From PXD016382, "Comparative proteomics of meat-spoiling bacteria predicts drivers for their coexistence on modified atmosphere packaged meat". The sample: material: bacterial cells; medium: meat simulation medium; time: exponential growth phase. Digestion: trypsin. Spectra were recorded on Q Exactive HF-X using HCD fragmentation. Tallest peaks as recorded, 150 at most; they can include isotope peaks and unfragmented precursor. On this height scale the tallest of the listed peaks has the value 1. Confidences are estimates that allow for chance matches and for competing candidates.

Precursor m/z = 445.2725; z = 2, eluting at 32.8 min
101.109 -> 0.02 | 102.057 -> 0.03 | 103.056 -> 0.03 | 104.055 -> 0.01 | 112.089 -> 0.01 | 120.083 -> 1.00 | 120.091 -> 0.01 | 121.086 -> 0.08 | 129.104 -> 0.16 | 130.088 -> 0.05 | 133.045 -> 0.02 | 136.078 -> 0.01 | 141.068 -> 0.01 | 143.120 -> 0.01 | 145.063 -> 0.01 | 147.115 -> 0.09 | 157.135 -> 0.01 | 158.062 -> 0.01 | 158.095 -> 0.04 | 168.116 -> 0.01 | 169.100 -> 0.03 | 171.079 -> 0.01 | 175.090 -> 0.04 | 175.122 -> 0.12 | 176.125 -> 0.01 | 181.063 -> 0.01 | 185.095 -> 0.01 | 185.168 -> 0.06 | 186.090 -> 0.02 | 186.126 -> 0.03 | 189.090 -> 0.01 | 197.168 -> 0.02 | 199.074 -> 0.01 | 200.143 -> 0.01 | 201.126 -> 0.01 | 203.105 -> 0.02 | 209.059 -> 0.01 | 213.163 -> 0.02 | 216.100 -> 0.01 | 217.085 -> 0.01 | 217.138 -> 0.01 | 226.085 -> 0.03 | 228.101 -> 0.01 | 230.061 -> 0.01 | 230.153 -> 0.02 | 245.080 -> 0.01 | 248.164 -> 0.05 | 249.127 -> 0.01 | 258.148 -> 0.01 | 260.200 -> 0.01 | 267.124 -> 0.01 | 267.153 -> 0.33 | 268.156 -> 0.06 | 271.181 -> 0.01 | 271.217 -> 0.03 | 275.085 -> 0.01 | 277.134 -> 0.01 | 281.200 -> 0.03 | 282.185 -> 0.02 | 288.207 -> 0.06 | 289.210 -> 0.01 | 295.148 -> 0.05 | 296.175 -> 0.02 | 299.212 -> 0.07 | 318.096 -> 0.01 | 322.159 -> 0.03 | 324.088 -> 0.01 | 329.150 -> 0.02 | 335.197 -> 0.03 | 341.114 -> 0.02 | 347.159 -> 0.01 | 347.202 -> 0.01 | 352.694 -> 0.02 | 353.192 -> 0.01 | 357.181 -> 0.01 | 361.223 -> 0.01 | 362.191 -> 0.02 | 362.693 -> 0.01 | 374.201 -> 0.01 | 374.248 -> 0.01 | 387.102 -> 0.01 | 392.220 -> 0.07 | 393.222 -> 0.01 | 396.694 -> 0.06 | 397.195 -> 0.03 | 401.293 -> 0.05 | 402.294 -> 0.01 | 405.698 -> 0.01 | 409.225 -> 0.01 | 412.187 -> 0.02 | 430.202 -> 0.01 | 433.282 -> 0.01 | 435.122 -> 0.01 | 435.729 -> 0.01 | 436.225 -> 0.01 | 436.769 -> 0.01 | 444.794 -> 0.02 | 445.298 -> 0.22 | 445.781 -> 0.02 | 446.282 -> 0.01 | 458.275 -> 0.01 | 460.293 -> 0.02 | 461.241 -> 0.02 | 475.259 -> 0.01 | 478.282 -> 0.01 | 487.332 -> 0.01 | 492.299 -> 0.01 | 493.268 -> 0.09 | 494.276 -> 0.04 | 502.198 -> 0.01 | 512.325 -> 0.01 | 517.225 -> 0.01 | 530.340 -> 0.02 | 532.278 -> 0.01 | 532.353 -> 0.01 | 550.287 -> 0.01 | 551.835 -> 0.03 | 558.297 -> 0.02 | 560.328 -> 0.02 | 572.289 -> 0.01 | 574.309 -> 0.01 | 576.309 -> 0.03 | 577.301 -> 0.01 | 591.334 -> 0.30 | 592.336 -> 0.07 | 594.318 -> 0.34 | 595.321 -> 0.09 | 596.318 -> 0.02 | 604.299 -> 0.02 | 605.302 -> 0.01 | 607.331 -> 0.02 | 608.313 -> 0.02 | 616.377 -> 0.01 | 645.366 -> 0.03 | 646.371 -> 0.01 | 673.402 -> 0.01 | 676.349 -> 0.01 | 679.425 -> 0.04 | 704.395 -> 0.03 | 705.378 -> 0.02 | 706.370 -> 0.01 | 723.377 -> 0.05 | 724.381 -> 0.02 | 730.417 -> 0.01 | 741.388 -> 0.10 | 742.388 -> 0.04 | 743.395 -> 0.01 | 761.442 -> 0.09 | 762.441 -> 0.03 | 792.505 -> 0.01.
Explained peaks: 175.122 [y1], 591.334 [y5], 761.442 [y7], 186.126 [b2], 299.212 [b3], 158.095 [y1-NH3], 574.309 [y5-NH3], 168.116 [b2-H2O], 169.100 [b2-NH3], 281.200 [b3-H2O], 282.185 [b3-NH3], 101.109 [a1], 271.217 [a3], 249.127 [internal-FT], 112.089 [Imm-R-NH3], 120.083 [Imm-F], 121.086 [Imm-F isotope], 176.125 [y1 isotope], 592.336 [y5 isotope], 762.441 [y7 isotope]
Assignment: KGIPFTAR
How sure: 90%
Error: +13.8 ppm
Matched intensity: 35%
Residues the ladder does not order: P4-A7